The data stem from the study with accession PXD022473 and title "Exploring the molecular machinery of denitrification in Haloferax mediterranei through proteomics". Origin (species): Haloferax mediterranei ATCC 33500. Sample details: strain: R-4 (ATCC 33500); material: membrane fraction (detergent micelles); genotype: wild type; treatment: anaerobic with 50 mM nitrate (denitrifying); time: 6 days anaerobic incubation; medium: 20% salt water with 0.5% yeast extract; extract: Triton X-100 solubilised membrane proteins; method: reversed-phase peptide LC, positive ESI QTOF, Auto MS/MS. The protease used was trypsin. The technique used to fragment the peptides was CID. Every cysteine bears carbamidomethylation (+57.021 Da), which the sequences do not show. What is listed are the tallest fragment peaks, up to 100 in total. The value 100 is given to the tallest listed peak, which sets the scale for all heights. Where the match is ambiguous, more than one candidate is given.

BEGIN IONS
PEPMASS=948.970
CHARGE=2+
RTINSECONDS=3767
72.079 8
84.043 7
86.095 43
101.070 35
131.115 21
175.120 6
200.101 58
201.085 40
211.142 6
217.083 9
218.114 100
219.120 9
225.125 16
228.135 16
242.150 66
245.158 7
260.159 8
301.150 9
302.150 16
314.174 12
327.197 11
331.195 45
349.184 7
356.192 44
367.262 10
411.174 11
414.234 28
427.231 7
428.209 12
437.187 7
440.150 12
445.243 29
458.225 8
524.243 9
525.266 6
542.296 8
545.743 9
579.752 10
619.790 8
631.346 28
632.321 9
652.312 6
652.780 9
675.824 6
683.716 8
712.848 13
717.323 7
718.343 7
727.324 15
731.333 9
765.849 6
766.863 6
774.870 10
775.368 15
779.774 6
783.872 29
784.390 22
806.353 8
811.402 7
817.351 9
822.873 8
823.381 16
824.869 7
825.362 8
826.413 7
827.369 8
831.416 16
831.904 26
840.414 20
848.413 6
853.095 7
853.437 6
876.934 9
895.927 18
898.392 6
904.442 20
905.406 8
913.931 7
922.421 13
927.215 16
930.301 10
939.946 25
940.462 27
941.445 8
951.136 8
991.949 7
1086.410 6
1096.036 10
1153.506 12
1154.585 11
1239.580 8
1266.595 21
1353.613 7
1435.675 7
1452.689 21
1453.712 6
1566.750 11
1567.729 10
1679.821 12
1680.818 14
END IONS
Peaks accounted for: 72.079 V immonium | 84.043 Q-NH3 immonium | 86.095 L/I immonium | 101.070 Q immonium | 200.101 y(2)-H2O+ | 201.085 y(2)-NH3+ | 217.083 internal TD | 218.114 y(2)+ | 225.125 b(2)-NH3+ | 228.135 internal NL | 242.150 b(2)+ | 301.150 internal SVN | 314.174 y(3)-NH3+ | 331.195 y(3)+ | 356.192 internal NLQ | 414.234 internal ISVN | 427.231 y(4)-H2O+ | 428.209 y(4)-NH3+ | 445.243 y(4)+ | 458.225 b(4)+ | 631.346 y(6)+ | 675.824 y(13)-H2O++ | 718.343 b(14)-NH3++ | 774.870 b(15)-H2O++ | 775.368 b(15)-NH3++ | 783.872 b(15)++ | 831.416 b(16)-H2O++ | 831.904 b(16)-NH3++ | 840.414 b(16)++ | 895.927 b(17)-NH3++ | 904.442 b(17)++ | 939.946 precursor-H2O++ | 940.462 precursor-NH3++ | 1153.506 b(11)+ | 1154.585 y(11)+ | 1266.595 b(12)+ | 1353.613 b(13)+ | 1435.675 b(14)-NH3+ | 1452.689 b(14)+ | 1566.750 b(15)+ | 1679.821 b(16)+ | 1680.818 b(16)+ 13C
Best candidate: IQTDADVHGDTISVNLQA
Assignment confidence: 0.99
Modified residues: none; Elemental formula: C79H129N23O31; Share of listed intensity explained: 64%; Bond coverage: 10 of 17; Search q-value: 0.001; Protein: Uncharacterized protein (HFX_5226, I3R9Z8); Protein positions: 58-75; Organism: Haloferax mediterranei; Measured neutral mass: 1895.925 Da; Specificity: one end was not made by the enzyme; Residues the ladder does not order: I1-Q2, T3-D4, A5-V7, H8-T11